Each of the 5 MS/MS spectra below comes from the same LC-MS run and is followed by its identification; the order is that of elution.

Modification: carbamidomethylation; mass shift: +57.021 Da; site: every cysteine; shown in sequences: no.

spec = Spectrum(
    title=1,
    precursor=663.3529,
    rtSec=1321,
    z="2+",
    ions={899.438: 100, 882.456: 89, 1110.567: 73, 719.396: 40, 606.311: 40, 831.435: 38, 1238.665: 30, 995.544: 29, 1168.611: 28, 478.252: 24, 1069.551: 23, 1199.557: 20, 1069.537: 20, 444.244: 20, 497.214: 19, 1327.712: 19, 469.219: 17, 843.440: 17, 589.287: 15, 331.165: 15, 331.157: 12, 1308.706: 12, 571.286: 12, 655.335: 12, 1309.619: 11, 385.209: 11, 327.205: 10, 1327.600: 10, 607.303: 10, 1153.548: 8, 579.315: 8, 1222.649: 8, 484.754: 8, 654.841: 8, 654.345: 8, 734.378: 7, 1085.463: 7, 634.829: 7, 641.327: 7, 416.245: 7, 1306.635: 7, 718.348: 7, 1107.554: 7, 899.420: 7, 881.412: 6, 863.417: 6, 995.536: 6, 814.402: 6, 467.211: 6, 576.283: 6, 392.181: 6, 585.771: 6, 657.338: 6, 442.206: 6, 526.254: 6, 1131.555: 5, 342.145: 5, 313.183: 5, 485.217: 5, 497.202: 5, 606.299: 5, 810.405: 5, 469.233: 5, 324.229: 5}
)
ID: SKDIYIQTTEK (99%)
Annotated peaks: b3 (331.165), int(DIY) (392.181), b4 (444.244), y4 (478.252), a5 (579.315), y5 (606.311), b5 (607.303), prec-H2O(2+) (654.345), prec-NH3(2+) (654.841), y6 (719.396), b7-NH3 (831.435), y7 (882.456), y8 (995.544), y9 (1110.567), y10 (1238.665)

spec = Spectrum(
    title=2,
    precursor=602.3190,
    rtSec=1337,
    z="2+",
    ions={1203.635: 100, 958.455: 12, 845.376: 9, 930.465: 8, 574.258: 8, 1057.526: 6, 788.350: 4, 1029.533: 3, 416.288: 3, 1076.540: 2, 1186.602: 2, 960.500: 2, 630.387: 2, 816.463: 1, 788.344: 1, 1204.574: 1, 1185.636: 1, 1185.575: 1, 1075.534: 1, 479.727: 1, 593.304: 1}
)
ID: SRASGDVDGLVK (99%)
Annotated peaks: y4 (416.288), b10(2+) (479.727), b6 (574.258), prec-H2O(2+) (593.304), y6 (630.387), b8 (788.350), b9 (845.376), a10 (930.465), b10 (958.455), y10 (960.500), a11 (1029.533), b11 (1057.526), prec (1203.635)

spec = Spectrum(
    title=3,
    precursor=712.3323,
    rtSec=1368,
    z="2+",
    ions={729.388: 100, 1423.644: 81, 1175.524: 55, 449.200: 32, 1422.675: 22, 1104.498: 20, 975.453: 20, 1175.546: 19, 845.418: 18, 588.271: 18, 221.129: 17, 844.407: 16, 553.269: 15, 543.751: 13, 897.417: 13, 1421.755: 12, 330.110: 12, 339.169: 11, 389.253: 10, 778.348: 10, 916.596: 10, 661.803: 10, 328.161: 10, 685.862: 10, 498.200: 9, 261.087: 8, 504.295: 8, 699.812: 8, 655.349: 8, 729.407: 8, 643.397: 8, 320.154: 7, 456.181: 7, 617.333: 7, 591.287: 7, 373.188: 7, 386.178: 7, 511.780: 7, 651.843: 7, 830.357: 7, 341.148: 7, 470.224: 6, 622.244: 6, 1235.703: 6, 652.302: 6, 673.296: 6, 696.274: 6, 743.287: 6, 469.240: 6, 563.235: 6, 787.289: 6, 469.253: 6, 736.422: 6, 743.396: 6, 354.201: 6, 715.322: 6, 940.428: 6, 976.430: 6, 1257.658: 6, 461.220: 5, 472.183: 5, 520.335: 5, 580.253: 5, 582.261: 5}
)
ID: TFAEMDPQDKNK (99%)
Annotated peaks: a2 (221.129), int(DPQ) (341.148), y3 (389.253), b4 (449.200), int(PQDK) (469.240), int(MDPQ) (472.183), y9-H2O(2+) (543.751), b5 (580.253), b10(2+) (582.261), y10(2+) (588.271), y11(2+) (661.803), y6 (729.388), y7 (844.407), y8 (975.453), y9 (1104.498), y10 (1175.546), prec (1423.644)

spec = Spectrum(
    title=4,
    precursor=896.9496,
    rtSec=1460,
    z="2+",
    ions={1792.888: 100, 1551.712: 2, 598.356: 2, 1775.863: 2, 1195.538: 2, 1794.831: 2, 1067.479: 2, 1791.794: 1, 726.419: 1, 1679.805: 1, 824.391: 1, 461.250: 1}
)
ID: IKQDIQGGESFESQAR (90%)
Annotated peaks: y4 (461.250), b5 (598.356), b6 (726.419), y7 (824.391), y10 (1067.479), y11 (1195.538), y14 (1551.712), y15 (1679.805), prec (1792.888)

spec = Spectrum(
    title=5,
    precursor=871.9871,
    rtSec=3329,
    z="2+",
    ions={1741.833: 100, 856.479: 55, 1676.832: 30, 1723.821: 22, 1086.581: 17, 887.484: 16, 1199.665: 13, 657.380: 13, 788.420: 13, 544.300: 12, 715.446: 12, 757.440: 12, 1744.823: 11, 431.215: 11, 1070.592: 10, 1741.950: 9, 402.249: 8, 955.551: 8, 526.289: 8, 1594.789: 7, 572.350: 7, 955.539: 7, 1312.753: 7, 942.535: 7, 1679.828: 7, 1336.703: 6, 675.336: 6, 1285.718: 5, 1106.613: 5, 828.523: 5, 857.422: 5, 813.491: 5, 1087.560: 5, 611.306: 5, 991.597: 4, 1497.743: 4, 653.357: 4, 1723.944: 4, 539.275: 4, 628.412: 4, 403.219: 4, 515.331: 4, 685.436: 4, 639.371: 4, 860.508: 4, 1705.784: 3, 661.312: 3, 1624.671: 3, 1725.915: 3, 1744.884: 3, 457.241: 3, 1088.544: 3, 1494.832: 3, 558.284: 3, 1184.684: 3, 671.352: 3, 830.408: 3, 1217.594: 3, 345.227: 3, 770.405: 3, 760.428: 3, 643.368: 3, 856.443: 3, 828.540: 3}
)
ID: TSEIILMVPGEDIVVK (90%)
Annotated peaks: a4 (403.219), b4 (431.215), b5-H2O (526.289), b5 (544.300), int(PGEDIV) (611.306), b6-H2O (639.371), b6 (657.380), a7 (760.428), b7-H2O (770.405), b7 (788.420), y8 (856.479), b8 (887.484), y9 (955.551), y10 (1086.581), y11 (1199.665), y12 (1312.753)
Probable co-eluting peptide: TQNLTIQEQLNIGIR, 2+, precursor 870.98. Ions: y3 (345.227), b4 (457.241), b5 (558.284), y5 (572.350), y6 (685.436), y7 (813.491), y8 (942.535), y9 (1070.592)

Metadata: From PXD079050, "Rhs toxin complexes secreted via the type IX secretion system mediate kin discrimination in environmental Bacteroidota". The specimen is from Chryseobacterium nematophagum. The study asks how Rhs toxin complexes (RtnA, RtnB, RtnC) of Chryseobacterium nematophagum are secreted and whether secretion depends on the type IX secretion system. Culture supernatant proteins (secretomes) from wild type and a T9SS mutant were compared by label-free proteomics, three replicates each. Conditions of this sample: material: culture supernatant (secreted proteins); time: overnight culture; extract: TCA precipitation. Cleavage enzyme: trypsin. The instrument used was timsTOF HT.